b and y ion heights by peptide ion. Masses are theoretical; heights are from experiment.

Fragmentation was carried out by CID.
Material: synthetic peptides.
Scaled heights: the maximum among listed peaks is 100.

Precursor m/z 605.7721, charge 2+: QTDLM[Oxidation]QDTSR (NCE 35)
262.151; 27 y2
363.199; 64 y3
433.705; 18 y7²⁺
478.226; 55 y4
491.219; 18 y8²⁺
753.320; 100 y6
866.404; 9 y7
981.431; 27 y8

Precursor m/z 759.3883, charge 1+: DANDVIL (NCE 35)
301.114; 2 b3
416.141; 9 b4
515.210; 64 b5
628.294; 100 b6

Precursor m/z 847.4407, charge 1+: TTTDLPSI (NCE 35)
316.187; 73 y3
419.177; 10 b4
429.271; 10 y4
532.261; 100 b5
544.298; 2 y5
629.314; 9 b6
645.345; 8 y6
716.346; 13 b7

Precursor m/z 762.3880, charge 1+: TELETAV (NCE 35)
231.098; 1 b2
344.182; 6 b3
419.214; 3 y4
473.224; 11 b4
532.298; 7 y5
574.272; 16 b5
645.309; 100 b6

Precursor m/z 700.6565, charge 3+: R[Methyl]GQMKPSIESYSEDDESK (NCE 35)
228.146; 2 b2
234.145; 18 y2
244.126; 2 b4²⁺
297.124; 1 y5²⁺
308.173; 3 b5²⁺
356.204; 5 b3
361.646; 1 y6²⁺
363.187; 19 y3
400.216; 6 b7²⁺
456.758; 18 b8²⁺
478.214; 31 y4
486.693; 2 y8²⁺
487.245; 44 b4
521.279; 22 b9²⁺
530.209; 3 y9²⁺
564.795; 18 b10²⁺
593.241; 13 y5
615.340; 97 b5
646.327; 28 b11²⁺
651.273; 3 y11²⁺
689.843; 8 b12²⁺
694.789; 22 y12²⁺
712.392; 4 b6
722.284; 24 y6
743.315; 35 y13²⁺
754.364; 8 b13²⁺
799.424; 7 b7
807.362; 5 y14²⁺
809.316; 79 y7
811.878; 72 b14²⁺
869.391; 80 b15²⁺
872.883; 2 y15²⁺
912.508; 11 b8
933.912; 100 b16²⁺
936.912; 2 y16²⁺
965.423; 6 y17²⁺
972.379; 48 y8
977.428; 14 b17²⁺
1041.551; 13 b9
1059.411; 93 y9
1128.583; 3 b10
1188.454; 51 y10
1291.646; 2 b11
1301.538; 10 y11
1388.570; 7 y12
1485.623; 9 y13

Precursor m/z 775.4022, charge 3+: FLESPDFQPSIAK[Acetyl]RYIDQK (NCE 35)
261.160; 7 b2
275.171; 3 y2
390.198; 4 y3
477.234; 6 b4
680.883; 7 y11²⁺
689.314; 1 b6
744.912; 3 y12²⁺
818.446; 4 y13²⁺
875.960; 2 y14²⁺
924.486; 80 y15²⁺
968.002; 62 y16²⁺
1025.518; 11 b17²⁺
1032.523; 100 y17²⁺
1089.066; 3 y18²⁺

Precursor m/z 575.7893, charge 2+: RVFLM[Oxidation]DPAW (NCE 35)
205.097; 35 y1
256.177; 2 b2
258.668; 1 b4²⁺
276.134; 6 y2
373.187; 16 y3
403.245; 8 b3
438.226; 12 b7²⁺
473.744; 11 b8²⁺
488.214; 19 y4
516.329; 10 b4
635.249; 6 y5
663.365; 22 b5
748.333; 6 y6
778.392; 24 b6
875.444; 5 b7
895.402; 3 y7
946.482; 100 b8

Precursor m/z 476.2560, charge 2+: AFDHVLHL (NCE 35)
219.113; 6 b2
269.161; 11 y2
285.637; 8 b5²⁺
309.690; 7 y5²⁺
334.140; 5 b3
367.203; 21 y6²⁺
382.245; 8 y3
410.709; 100 b7²⁺
440.737; 14 y7²⁺
481.313; 2 y4
570.267; 9 b5
618.372; 11 y5
683.351; 12 b6
733.399; 20 y6
820.410; 10 b7

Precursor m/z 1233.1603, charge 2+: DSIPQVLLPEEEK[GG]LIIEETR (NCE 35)
405.209; 1 y3
534.252; 6 y4
640.330; 2 b6
647.336; 7 y5
753.414; 3 b7
760.420; 5 y6
800.415; 2 y12²⁺
856.957; 1 y13²⁺
866.498; 4 b8
873.504; 4 y7
963.551; 1 b9
1075.589; 68 y17²⁺
1115.642; 3 y8
1132.131; 3 y18²⁺
1175.647; 5 y19²⁺
1244.684; 3 y9
1373.727; 3 y10
1502.770; 2 y11
1599.822; 100 y12
1712.906; 22 y13
1818.985; 2 b15
1825.991; 11 y14
1925.059; 2 y15
1932.069; 1 b16

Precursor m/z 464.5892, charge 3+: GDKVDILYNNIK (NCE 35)
301.151; 11 b3
314.669; 4 b6²⁺
326.177; 25 y5²⁺
371.211; 46 b7²⁺
374.240; 2 y3
382.719; 28 y6²⁺
439.261; 5 y7²⁺
452.742; 12 b8²⁺
488.283; 22 y4
515.246; 5 b5
566.785; 2 b10²⁺
610.356; 4 y10²⁺
623.327; 2 b11²⁺
628.330; 57 b6
651.346; 100 y5
741.414; 14 b7
764.430; 7 y6

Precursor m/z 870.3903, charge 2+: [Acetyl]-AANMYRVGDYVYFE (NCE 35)
295.129; 14 y2
299.135; 2 b3
430.175; 4 b4
453.219; 2 b8²⁺
458.192; 37 y3
510.732; 2 b9²⁺
557.261; 21 y4
574.275; 3 y9²⁺
592.264; 6 b10²⁺
593.239; 2 b5
641.798; 22 b11²⁺
655.806; 18 y10²⁺
720.324; 10 y5
721.326; 10 y11²⁺
723.330; 59 b12²⁺
749.340; 12 b6
778.348; 6 y12²⁺
796.864; 48 b13²⁺
813.867; 22 y13²⁺
835.351; 11 y6
848.408; 40 b7
892.372; 10 y7
905.430; 8 b8
991.441; 8 y8
1020.457; 11 b9
1147.542; 5 y9
1183.520; 25 b10
1282.589; 100 b11
1310.605; 5 y10
1445.652; 28 b12

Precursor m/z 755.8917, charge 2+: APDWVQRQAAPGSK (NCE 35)
234.145; 3 y2
284.124; 2 b3
291.166; 2 y3
388.219; 61 y4
459.256; 10 y5
470.203; 2 b4
471.759; 1 y9²⁺
491.249; 1 b8²⁺
526.767; 2 b9²⁺
530.293; 6 y6
562.286; 2 b10²⁺
569.272; 3 b5
610.812; 3 b11²⁺
614.333; 46 y11²⁺
639.323; 1 b12²⁺
658.352; 5 y7
671.847; 17 y12²⁺
682.839; 4 b13²⁺
697.330; 2 b6
720.373; 7 y13²⁺
814.453; 9 y8
853.432; 16 b7
942.512; 8 y9
981.490; 7 b8
1041.580; 6 y10
1052.527; 18 b9
1123.564; 100 b10
1227.659; 1 y11
1277.639; 2 b12
1342.686; 2 y12
1364.671; 2 b13

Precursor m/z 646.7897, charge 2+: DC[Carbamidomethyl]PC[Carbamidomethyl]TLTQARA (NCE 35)
246.156; 3 y2
276.065; 11 b2
317.193; 5 y3
373.118; 1 b3
445.252; 7 y4
509.261; 100 y9²⁺
533.148; 3 b4
546.299; 16 y5
589.276; 11 y10²⁺
602.266; 29 b10²⁺
634.196; 2 b5
659.383; 4 y6
747.280; 7 b6
760.431; 5 y7
848.328; 4 b7
920.462; 2 y8
976.386; 4 b8
1017.515; 45 y9
1047.423; 3 b9

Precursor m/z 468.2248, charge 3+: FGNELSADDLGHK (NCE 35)
147.113; 2 y1
205.097; 9 b2
227.642; 4 y4²⁺
284.172; 3 y2
285.156; 5 y5²⁺
319.140; 4 b3
341.193; 6 y3
342.669; 6 y6²⁺
378.188; 9 y7²⁺
421.704; 21 y8²⁺
448.183; 11 b4
454.277; 8 y4
478.246; 10 y9²⁺
542.767; 12 y10²⁺
561.267; 6 b5
569.304; 6 y5
599.789; 66 y11²⁺
628.781; 100 b12²⁺
648.299; 2 b6
684.331; 13 y6
719.336; 1 b7
755.368; 8 y7
842.400; 13 y8
949.390; 2 b9
955.484; 3 y9